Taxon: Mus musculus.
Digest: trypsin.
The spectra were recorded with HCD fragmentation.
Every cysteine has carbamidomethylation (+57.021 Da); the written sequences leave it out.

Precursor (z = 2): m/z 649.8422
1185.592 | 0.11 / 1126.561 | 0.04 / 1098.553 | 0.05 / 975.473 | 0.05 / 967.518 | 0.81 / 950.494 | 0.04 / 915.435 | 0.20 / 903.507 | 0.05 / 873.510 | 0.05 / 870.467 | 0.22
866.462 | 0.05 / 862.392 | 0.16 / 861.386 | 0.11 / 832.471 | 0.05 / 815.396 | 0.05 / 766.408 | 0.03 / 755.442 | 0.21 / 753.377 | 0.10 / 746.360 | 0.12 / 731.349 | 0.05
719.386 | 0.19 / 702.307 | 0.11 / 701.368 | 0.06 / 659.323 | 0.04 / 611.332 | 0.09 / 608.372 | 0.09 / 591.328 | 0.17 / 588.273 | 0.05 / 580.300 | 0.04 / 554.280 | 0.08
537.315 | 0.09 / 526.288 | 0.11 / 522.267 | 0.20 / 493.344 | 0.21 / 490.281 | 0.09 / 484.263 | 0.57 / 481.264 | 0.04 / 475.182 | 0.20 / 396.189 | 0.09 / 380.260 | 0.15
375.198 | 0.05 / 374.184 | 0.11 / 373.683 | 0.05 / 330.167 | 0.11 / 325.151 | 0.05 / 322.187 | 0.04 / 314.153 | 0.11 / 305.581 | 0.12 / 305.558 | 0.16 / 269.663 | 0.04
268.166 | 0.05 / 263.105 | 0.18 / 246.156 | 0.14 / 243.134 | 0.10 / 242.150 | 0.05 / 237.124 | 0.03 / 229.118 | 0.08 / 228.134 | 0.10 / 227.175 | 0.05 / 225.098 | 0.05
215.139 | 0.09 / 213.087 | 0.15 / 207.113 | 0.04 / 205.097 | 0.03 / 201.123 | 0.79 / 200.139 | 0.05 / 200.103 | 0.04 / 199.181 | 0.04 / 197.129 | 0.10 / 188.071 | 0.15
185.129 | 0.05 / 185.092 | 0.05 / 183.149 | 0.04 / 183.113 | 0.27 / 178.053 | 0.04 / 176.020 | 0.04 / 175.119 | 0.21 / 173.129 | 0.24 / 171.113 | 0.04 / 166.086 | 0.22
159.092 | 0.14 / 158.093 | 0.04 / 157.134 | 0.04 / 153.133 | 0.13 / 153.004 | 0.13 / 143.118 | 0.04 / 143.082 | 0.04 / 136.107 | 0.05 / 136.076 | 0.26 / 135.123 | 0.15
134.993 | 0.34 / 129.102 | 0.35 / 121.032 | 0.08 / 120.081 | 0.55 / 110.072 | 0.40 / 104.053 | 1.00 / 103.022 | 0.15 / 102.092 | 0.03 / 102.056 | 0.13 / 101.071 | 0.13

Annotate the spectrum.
{"M immonium": 104.053, "y8": 967.518, "b2": 201.123, "y8++": 484.263, "F immonium": 120.081, "b2-H2O": 183.113, "a2": 173.129, "y7": 870.467, "y6": 755.442, "y4": 493.344, "internal-PDFD": 475.182, "internal-DF": 263.105, "y1-H2O": 135.123, "internal-PD": 213.087, "y3": 380.260, "y1": 153.133, "b3-H2O": 314.153, "y10": 1185.592, "internal-PDFDLN": 702.307, "internal-LN": 228.134, "y5": 608.372, "internal-DL": 229.118, "y9": 1098.553, "y1-NH3": 136.107, "internal-PD-CO": 185.092, "internal-LN-CO": 200.139, "y8-NH3": 950.494}

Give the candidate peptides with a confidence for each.
ISMPDFDLNLK(+6.02) 99%